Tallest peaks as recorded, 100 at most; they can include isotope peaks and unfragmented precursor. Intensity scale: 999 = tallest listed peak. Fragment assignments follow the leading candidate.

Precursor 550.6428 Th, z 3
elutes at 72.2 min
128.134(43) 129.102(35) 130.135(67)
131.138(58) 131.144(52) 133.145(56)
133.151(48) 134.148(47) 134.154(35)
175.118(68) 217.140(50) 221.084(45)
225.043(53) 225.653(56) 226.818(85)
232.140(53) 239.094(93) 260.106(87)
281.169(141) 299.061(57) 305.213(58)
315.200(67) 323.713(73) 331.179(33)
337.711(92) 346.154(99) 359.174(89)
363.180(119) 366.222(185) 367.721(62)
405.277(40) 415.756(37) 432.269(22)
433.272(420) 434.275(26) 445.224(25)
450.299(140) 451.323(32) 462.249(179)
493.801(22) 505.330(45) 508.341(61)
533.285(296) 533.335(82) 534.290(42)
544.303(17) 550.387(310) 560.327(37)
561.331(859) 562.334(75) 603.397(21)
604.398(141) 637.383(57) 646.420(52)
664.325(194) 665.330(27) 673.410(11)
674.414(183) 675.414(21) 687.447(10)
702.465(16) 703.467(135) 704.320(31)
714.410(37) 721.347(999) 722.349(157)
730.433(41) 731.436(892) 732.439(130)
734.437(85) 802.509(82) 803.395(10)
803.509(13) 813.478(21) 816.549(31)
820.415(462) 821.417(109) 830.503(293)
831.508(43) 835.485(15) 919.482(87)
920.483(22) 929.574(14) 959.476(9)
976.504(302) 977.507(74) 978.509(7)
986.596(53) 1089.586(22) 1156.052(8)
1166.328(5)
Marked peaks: y1 at 175.118, y2 at 232.140, y3 at 363.180, y4 at 462.249, y5 at 533.285, y6 at 664.325, y7 at 721.347, y8 at 820.415, y9 at 919.482, y10 at 976.504, y11 at 1089.586, b1 at 433.272, b2 at 561.331, b3 at 674.414, b4 at 731.436, b5 at 830.503, b6 at 929.574, b7 at 986.596, y3-NH3 at 346.154, y4-NH3 at 445.224, y7-NH3 at 704.320, y8-NH3 at 803.395, y10-NH3 at 959.476, b2-NH3 at 544.303, b4-NH3 at 714.410, b5-NH3 at 813.478, a1 at 405.277, a2 at 533.335, a3 at 646.420, a5 at 802.509, GMA internal at 260.106, VGMA internal at 359.174, whole tag at 305.213, reporter at 128.134, reporter at 130.135, reporter at 131.138, reporter at 131.144, reporter at 133.145, reporter at 133.151, reporter at 134.148, reporter at 134.154, b1 iso1 at 434.275, y5 iso1 at 534.290, b2 iso1 at 562.334, y6 iso1 at 665.330, b3 iso1 at 675.414, y7 iso1 at 722.349, b4 iso1 at 732.439, a5 iso1 at 803.509, y8 iso1 at 821.417, b5 iso1 at 831.508, y9 iso1 at 920.483, y10 iso1 at 977.507, y10 iso2 at 978.509
Call: (+304.21)-QQIGVVGMAVMGR
P(correct): 0.99
Chemical formula: C64[13C]7H125N19[15N]2O19S2 | Calculated mass: 1648.9078 Da | Mass error: -0.7 ppm | Matched intensity: 75% | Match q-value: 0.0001 | Measured neutral mass: 1648.907 Da | Residues whose order the peaks leave open: none

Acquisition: Proteolysis: trypsin. Mass spectrometer used: Orbitrap Fusion Lumos.